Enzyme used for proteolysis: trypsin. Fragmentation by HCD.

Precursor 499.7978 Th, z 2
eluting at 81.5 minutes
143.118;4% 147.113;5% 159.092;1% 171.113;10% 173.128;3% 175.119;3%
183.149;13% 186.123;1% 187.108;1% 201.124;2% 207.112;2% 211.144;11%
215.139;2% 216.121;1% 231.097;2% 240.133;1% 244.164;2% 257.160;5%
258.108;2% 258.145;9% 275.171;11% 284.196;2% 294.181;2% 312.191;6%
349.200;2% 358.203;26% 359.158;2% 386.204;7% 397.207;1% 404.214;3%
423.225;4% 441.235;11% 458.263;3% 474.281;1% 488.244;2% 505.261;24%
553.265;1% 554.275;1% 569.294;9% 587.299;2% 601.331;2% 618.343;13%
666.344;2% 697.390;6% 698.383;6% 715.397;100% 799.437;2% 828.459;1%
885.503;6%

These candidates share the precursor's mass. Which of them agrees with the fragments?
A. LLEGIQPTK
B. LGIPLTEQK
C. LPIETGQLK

LGIPLTEQK, choice B.

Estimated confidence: 0.99
Labelled peaks: a2 143.118, y1 147.113, b2 171.113, int(IP-CO) 183.149, int(IP) 211.144, int(LT) 215.139, int(TE) 231.097, y2-H2O 257.160, int(EQ) 258.108, y2-NH3 258.145, y2 275.171, b3 284.196, int(PLT-H2O) 294.181, int(PLT) 312.191, y6-H2O++ 349.200, y6++ 358.203, int(TEQ) 359.158, y3-H2O 386.204, y3 404.214, int(PLTE) 441.235, y4 505.261, int(PLTEQ) 569.294, y5 618.343, y6-H2O 697.390, y6 715.397, y8 885.503